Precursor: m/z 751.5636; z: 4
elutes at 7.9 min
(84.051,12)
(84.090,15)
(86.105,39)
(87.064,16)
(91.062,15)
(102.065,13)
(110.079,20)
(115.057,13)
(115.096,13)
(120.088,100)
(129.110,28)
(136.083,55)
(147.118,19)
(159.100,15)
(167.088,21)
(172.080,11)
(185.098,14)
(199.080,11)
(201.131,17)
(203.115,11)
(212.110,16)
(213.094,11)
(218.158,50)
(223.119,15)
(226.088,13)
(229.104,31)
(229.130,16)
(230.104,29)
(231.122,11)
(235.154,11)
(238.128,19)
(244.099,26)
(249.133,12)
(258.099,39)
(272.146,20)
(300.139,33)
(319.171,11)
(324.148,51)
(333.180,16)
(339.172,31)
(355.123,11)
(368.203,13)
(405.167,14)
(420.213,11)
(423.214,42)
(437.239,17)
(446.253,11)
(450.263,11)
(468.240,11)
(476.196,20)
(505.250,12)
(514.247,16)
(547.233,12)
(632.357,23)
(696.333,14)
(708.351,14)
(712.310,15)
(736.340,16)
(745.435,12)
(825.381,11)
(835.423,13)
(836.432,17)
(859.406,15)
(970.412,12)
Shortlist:
1) NPNC[Carbamidomethyl]GLYSYSDTNSPC[Carbamidomethyl]WQFFDQFR (prob. 60%)
2) something else (prob. 40%)
Fragment matches:
- 129.110: imm(R)
- 212.110: b2
- 450.263: y3
- 859.406: y6
- 970.412: y7-17
Further peaks fit a co-eluting peptide: GGNAIWHVPC[Carbamidomethyl]FAAFPSATENELSVLDAK, 4+, precursor 751.11. Ions: y3 333.180, y6 632.357, y7 745.435, b8 835.423

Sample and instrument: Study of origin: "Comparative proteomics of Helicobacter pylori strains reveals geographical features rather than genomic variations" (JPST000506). Experimental condition: organism: Helicobacter pylori. Digestion protease: trypsin.